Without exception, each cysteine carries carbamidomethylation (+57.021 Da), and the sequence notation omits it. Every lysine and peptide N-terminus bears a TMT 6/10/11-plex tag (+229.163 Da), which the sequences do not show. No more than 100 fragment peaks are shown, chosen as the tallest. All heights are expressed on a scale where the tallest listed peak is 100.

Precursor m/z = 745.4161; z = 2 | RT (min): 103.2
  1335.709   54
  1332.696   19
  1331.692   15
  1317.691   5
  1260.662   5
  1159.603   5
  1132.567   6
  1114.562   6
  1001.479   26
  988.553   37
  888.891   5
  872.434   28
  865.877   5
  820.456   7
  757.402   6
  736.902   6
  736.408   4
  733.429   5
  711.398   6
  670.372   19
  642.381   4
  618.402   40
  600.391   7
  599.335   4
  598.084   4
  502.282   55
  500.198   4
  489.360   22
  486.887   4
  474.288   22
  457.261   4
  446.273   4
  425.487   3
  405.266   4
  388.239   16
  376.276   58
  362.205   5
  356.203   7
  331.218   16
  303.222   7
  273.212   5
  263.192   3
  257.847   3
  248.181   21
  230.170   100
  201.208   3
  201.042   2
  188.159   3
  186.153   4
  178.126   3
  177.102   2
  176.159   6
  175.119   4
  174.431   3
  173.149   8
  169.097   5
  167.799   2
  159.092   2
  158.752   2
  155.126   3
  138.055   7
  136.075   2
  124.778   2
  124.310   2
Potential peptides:
1. TGNPASDEIK	confident, 99%
Mods: only the fixed ones | Formula: C58[13C]8H110N14[15N]2O22 | Intensity explained: 66% | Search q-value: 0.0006 | From protein: von Willebrand factor (VWF, P04275) | Protein positions: 1608-1617 | Neutral mass: 1488.818 Da | Cleavage: one end was not made by the enzyme
Peaks accounted for: 376.28 = y1 | 489.36 = y2 | 618.40 = y3 | 733.43 = y4 | 820.46 = y5 | 988.55 = y7 | 331.22 = b1 | 388.24 = b2 | 502.28 = b3 | 599.34 = b4 | 670.37 = b5 | 757.40 = b6 | 872.43 = b7 | 1001.48 = b8 | 1114.56 = b9 | 600.39 = y3-H2O | 303.22 = a1 | 474.29 = a3 | 642.38 = a5 | 736.41 = precursor-H2O++ | 736.90 = precursor-NH3++ | 169.10 = int. PA | 500.20 = int. PASDE | 230.17 = cleaved tag

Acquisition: Origin (species): Homo sapiens. Cryo-pulverized tissue lysed in 8 M urea, reduced, alkylated, LysC/trypsin digested, TMT 10-plex labelled, high-pH reversed-phase fractionated (24 fractions), nanoLC C18 50 cm, 180 min gradient, Q Exactive DDA HCD. Conditions of this sample: material: lung tissue; clinical group: never-smoker lung adenocarcinoma without EGFR or ALK alteration; extract: tryptic peptides, high-pH reversed-phase fraction, global proteome; fraction: 1. The proteins were cleaved with trypsin. Peptides were fragmented with HCD and the spectra were recorded on Q Exactive.